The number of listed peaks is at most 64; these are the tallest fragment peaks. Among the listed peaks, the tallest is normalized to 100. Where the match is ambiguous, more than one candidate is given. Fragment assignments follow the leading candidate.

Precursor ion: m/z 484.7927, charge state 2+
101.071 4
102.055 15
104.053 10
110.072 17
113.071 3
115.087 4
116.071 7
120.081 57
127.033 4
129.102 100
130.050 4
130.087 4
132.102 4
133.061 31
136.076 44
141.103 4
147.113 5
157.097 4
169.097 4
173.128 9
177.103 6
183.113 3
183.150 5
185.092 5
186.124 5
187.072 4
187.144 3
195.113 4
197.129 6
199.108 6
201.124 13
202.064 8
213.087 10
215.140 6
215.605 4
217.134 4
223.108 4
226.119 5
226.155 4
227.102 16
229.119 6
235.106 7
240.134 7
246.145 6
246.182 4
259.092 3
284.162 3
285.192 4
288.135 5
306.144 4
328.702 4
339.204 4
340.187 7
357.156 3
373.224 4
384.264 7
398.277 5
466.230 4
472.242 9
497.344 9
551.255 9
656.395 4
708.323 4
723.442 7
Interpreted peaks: y1 +N = 133.061 | y2 +L = 246.145 | y4 +PE = 472.242 | b2 +VG = 157.097 | b3 +K = 285.192 | b4 +V = 384.264 | b5 +I = 497.344 | b7 +PE = 723.442 | y2-NH3 = 229.119 | a2 = 129.102 | internal IPE = 340.187 | internal GKVI = 398.277 | Imm-E = 102.055
Putative peptide: VGKVIPELN
Confidence: confident
Modifications: none | Calculated mass: 967.5702 Da | Share of listed intensity explained: 36% | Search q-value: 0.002 | Measured neutral mass: 967.571 Da | Order taken from the database: V1-G2, P6-E7

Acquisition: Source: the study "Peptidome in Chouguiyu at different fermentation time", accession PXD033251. Sample source (organism): Siniperca chuatsi. Sample conditions: material: fermented fish (Chouguiyu); treatment: spontaneous fermentation; time: 8 days fermentation; extract: peptide extract (0.01 M HCl, ethanol deproteinised). No protease was used to prepare these peptides. Instrument: Q Exactive HF; fragmentation: HCD.